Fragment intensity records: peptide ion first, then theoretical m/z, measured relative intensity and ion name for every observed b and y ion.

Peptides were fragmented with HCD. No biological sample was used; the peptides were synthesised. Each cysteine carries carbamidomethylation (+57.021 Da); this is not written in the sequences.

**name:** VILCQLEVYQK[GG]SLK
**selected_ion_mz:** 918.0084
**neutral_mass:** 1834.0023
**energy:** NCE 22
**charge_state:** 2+
m/z (Th)   Abund %    annotation
147.113    8          y1
213.160    20         b2
260.197    6          y2
326.244    11         b3
347.229    18         y3
486.274    9          b4
589.367    18         y4
614.333    19         b5
717.425    21         y5
727.417    27         b6
755.390    54         y11^2
811.932    100        y12^2
856.460    23         b7
868.474    9          y13^2
880.489    67         y6
955.528    29         b8
979.557    35         y7
1108.600   61         y8
1118.591   12         b9
1221.684   34         y9
1246.650   6          b10
1349.742   21         y10
1488.788   9          b11
1509.773   17         y11
1622.857   7          y12

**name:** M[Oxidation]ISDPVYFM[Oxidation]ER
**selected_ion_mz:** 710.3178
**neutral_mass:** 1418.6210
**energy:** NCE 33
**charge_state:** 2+
m/z (Th)   Abund %    annotation
175.119    23         y1
261.127    56         b2
304.162    7          y2
348.159    26         b3
451.197    11         y3
463.186    19         b4
479.229    9          y7^2
598.265    19         y4
761.329    37         y5
860.397    11         y6
957.450    100        y7
1072.477   18         y8
1159.509   42         y9

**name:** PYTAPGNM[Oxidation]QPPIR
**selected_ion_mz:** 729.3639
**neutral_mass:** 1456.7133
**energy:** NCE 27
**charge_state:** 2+
m/z (Th)   Abund %    annotation
175.119    5          y1
261.123    18         b2
362.171    25         b3
385.256    3          y3
433.208    28         b4
482.309    22         y4
513.263    48         y9^2
530.261    2          b5
548.782    12         y10^2
599.306    5          y11^2
610.367    3          y5
680.838    2          y12^2
757.403    3          y6
871.445    2          y7
928.467    5          y8
976.419    7          b9
1025.520   100        y9
1096.557   15         y10
1197.604   18         y11
1360.668   2          y12

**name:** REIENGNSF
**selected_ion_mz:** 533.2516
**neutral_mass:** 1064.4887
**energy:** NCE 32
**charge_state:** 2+
m/z (Th)   Abund %    annotation
166.086    75         y1
253.118    54         y2
264.642    1          b4^2
286.151    12         b2
321.664    2          b5^2
350.175    4          b6^2
367.161    3          y3
399.235    46         b3
424.183    2          y4
450.712    25         b8^2
528.278    60         b4
642.321    43         b5
699.342    64         b6
813.385    100        b7
900.417    36         b8

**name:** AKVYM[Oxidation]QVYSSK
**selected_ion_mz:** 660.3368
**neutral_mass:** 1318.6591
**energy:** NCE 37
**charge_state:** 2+
m/z (Th)   Abund %    annotation
147.113    31         y1
200.139    100        b2
234.145    41         y2
299.208    51         b3
305.157    3          b5^2
321.177    57         y3
369.186    2          b6^2
429.705    1          y7^2
462.271    7          b4
484.240    71         y4
511.237    5          y8^2
583.309    28         y5
609.307    9          b5
624.818    6          y10^2
711.367    19         y6
737.365    12         b6
836.433    9          b7
858.403    18         y7
999.497    2          b8
1021.466   26         y8
1120.534   15         y9

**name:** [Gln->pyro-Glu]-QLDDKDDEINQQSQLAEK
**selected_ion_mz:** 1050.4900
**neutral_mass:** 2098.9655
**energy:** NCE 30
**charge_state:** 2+
m/z (Th)   Abund %    annotation
147.113    39         y1
225.123    3          b2
276.155    45         y2
340.150    7          b3
347.193    96         y3
455.177    12         b4
460.277    59         y4
583.272    10         b5
588.335    23         y5
649.281    7          b11^2
675.367    69         y6
698.299    58         b6
713.310    6          b12^2
756.826    8          b13^2
803.426    37         y7
813.326    58         b7
820.855    2          b14^2
823.405    41         y14^2
877.397    10         b15^2
880.919    41         y15^2
931.484    31         y8
938.432    11         y16^2
942.369    41         b8
1045.527   100        y9
1055.453   44         b9
1158.611   41         y10
1169.496   19         b10
1287.654   22         y11
1297.554   12         b11
1402.681   23         y12
1425.613   11         b12
1512.645   4          b13
1517.708   29         y13
1640.703   8          b14
1753.787   4          b15
1824.825   3          b16
1953.867   3          b17

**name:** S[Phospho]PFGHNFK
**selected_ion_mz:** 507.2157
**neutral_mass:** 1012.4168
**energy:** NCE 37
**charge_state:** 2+
m/z (Th)   Abund %    annotation
147.113    76         y1
294.181    22         y2
375.190    6          y6^2
408.224    49         y3
423.716    18         y7^2
545.283    19         y4
602.305    100        y5
749.373    59         y6

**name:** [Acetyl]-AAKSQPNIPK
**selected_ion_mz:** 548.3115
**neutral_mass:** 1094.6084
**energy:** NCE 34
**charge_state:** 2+
m/z (Th)   Abund %    annotation
147.113    14         y1
185.092    4          b2
244.166    100        y2
313.187    3          b3
357.250    5          y3
370.190    4          b7^2
400.219    5          b4
426.732    2          b8^2
456.269    7          y8^2
491.788    6          y9^2
528.278    17         b5
568.345    21         y5
696.404    3          y6
739.373    13         b7
783.436    25         y7
852.457    12         b8
911.531    4          y8
982.568    1          y9

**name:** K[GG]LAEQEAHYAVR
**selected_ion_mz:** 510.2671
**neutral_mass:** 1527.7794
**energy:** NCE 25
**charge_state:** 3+
m/z (Th)   Abund %    annotation
175.119    4          y1
274.187    1          y2
323.177    8          y5^2
345.224    5          y3
356.229    11         b2
358.696    8          y6^2
407.209    1          b6^2
427.266    4          b3
487.246    7          y8^2
508.288    15         y4
511.257    6          b8^2
551.767    13         y9^2
556.309    2          b4
587.286    100        y10^2
592.788    3          b9^2
628.307    1          b10^2
643.828    25         y11^2
645.347    10         y5
677.841    2          b11^2
684.367    3          b5
716.384    5          y6
813.410    6          b6
845.426    4          y7
884.447    4          b7
973.485    2          y8

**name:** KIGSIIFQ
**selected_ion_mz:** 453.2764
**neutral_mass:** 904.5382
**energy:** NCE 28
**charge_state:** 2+
m/z (Th)   Abund %    annotation
147.076    100        y1
242.186    4          b2
294.145    72         y2
299.208    2          b3
306.708    1          b6^2
386.240    2          b4
407.229    2          y3
499.324    27         b5
612.408    63         b6
759.476    33         b7